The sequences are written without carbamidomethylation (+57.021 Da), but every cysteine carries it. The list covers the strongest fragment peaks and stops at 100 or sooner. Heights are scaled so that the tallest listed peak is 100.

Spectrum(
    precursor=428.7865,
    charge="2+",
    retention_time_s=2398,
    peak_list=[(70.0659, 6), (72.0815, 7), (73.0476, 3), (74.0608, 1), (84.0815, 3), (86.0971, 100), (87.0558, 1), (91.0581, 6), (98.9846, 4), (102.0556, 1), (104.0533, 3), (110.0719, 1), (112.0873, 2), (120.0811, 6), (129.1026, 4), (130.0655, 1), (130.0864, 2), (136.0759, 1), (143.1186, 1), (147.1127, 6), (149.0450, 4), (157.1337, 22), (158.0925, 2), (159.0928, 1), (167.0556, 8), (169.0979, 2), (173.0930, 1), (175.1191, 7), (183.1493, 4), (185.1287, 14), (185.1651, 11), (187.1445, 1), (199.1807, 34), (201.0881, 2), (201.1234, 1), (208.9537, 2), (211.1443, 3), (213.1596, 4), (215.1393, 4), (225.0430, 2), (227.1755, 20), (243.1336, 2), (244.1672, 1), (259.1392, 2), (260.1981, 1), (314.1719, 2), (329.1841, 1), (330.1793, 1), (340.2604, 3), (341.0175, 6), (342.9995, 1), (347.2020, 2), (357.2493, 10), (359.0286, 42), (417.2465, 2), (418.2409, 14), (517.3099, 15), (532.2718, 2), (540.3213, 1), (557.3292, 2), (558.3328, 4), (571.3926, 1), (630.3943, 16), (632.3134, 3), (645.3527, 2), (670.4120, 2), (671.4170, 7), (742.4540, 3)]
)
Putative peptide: LLLVAATR
Match probability: 65%
Not ruled out: LLIVAATR (35%)
Precursor neutral mass: 855.558 Da
Labelled peaks (top candidate):
| m/z | ion |
|---|---|
| 175.1191 | y1 |
| 347.2020 | y3 |
| 418.2409 | y4 |
| 517.3099 | y5 |
| 630.3943 | y6 |
| 227.1755 | b2 |
| 340.2604 | b3 |
| 158.0925 | y1-NH3 |
| 259.1392 | y2-NH3 |
| 330.1793 | y3-NH3 |
| 199.1807 | a2 |
| 173.0930 | internal AT |
| 185.1651 | internal LV-CO |
| 213.1596 | internal LV |
| 72.0815 | imm. V |
| 74.0608 | imm. T |
| 86.0971 | imm. L/I |
| 112.0873 | imm. R-NH3 |

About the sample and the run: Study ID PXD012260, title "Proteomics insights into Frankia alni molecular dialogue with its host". The material is from Frankia alni ACN14a. Sample conditions: strain: ACN14a. The enzyme used for digestion was trypsin. The instrument used was Q Exactive.